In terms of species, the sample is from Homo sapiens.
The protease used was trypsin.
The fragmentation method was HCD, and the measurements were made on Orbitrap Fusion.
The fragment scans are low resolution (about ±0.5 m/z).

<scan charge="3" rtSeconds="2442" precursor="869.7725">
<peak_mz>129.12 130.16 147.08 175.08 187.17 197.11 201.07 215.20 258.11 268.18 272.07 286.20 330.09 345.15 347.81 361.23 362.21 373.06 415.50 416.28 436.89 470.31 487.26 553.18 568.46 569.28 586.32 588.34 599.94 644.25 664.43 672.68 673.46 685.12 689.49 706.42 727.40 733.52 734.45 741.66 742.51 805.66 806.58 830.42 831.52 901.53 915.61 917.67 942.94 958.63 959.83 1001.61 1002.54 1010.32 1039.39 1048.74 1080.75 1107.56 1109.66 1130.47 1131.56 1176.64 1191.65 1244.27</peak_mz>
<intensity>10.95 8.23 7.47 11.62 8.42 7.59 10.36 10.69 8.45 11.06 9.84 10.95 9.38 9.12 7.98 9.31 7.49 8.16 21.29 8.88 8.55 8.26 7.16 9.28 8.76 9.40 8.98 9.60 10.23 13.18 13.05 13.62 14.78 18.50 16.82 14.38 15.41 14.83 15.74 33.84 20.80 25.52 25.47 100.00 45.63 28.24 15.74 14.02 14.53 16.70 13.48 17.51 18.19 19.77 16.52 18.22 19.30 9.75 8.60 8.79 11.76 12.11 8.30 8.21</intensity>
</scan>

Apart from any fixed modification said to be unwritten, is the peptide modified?
No modifications to list.

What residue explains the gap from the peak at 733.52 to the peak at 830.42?
They sit 96.90 apart, and that matches proline (P) (residue mass 97.05).

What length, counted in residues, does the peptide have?
Peptide length = 26 residues.

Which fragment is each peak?
147.08 (y1 +K), 361.23 (y3 +TI), 733.52 (y7), 830.42 (y8 +P), 901.53 (y9 +A), 1002.54 (y10 +T), 1176.64 (y12 +SS), 215.20 (b2 +LT), 286.20 (b3 +A), 644.25 (b7), 1010.32 (b21++), 129.12 (y1-H2O), 197.11 (b2-H2O), 268.18 (b3-H2O), 569.28 (b6-H2O), 187.17 (a2), 258.11 (a3), 831.52 (y8 isotope)

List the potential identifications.
LTAEATGKDLSQESSSTAPGSEVTIK (secure, 99%)

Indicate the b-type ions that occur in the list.
b2, b3, b7 and b21.

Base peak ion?
The m/z 830.42 peak is y8, meaning the last 8 residues (PGSEVTIK), charge 1+.